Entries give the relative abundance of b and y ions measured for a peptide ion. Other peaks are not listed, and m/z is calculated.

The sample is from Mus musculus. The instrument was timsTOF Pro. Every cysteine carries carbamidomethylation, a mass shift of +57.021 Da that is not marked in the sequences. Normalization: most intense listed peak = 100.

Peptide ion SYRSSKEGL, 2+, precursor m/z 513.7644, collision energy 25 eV
318.166 26 y3
407.204 60 b3
446.261 14 y4
494.236 65 b4
581.268 53 b5
620.325 64 y6
709.363 100 b6
776.426 7 y7
838.405 68 b7
895.427 28 b8
939.489 7 y8

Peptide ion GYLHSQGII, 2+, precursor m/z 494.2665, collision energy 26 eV
430.266 45 y4
471.235 16 b4
558.267 63 b5
686.326 42 b6
743.347 100 b7
767.441 49 y7
856.431 48 b8

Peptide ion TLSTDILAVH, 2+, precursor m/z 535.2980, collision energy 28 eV
302.171 10 b3
326.182 29 y3
439.266 13 y4
518.246 13 b5
552.350 35 y5
667.377 44 y6
768.425 39 y7
855.457 100 y8
968.541 16 y9

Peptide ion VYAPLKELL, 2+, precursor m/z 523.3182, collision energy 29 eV
334.176 44 b3
374.229 52 y3
502.324 47 y4
615.408 47 y5
672.408 36 b6
712.460 53 y6
783.497 100 y7
801.451 24 b7
914.535 30 b8
946.561 33 y8

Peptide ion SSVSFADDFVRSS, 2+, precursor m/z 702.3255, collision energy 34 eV
349.183 53 y3
361.172 56 b4
448.251 17 y4
508.240 18 b5
579.277 13 b6
595.320 25 y5
694.304 35 b7
710.347 23 y6
825.374 100 y7
896.411 43 y8
956.400 29 b9
1043.479 48 y9
1055.468 42 b10

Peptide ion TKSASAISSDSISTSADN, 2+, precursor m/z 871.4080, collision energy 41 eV
319.125 31 y3
388.219 31 b4
406.157 41 y4
475.251 16 b5
507.205 16 y5
546.288 30 b6
594.237 28 y6
659.372 100 b7
707.321 31 y7
746.404 23 b8
794.353 21 y8
833.436 24 b9
909.380 16 y9
948.463 20 b10
996.412 28 y10
1035.495 20 b11
1083.444 40 y11

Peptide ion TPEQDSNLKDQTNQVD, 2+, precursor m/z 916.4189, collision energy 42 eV
328.150 100 b3
361.172 76 y3
456.209 76 b4
571.236 71 b5
576.262 74 y5
658.268 17 b6
885.395 89 b8
947.443 50 y8
1013.490 53 b9

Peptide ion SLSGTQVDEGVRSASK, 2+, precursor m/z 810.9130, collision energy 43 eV
392.214 89 y4
446.225 89 b5
548.315 61 y5
647.383 38 y6
673.352 88 b7
704.405 56 y7
788.378 69 b8
833.448 100 y8
917.421 86 b9
948.474 66 y9
1047.543 55 y10

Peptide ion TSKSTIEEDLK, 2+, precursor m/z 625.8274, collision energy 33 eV
317.182 60 b3
375.224 69 y3
404.214 75 b4
504.266 88 y4
505.262 40 b5
618.346 38 b6
633.309 66 y5
746.393 43 y6
747.388 49 b7
847.441 46 y7
876.431 57 b8
934.473 100 y8
991.458 11 b9
1062.568 50 y9
1104.542 9 b10

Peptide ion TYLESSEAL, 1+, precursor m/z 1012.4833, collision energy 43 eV
506.246 21 y5
507.245 41 b4
594.277 38 b5
635.288 100 y6
681.309 39 b6
748.372 24 y7
810.352 28 b7
881.389 78 b8

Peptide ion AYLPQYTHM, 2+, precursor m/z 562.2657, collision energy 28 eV
348.192 41 b3
388.165 20 y3
445.245 30 b4
551.228 31 y4
679.287 34 y5
776.340 100 y6
889.424 50 y7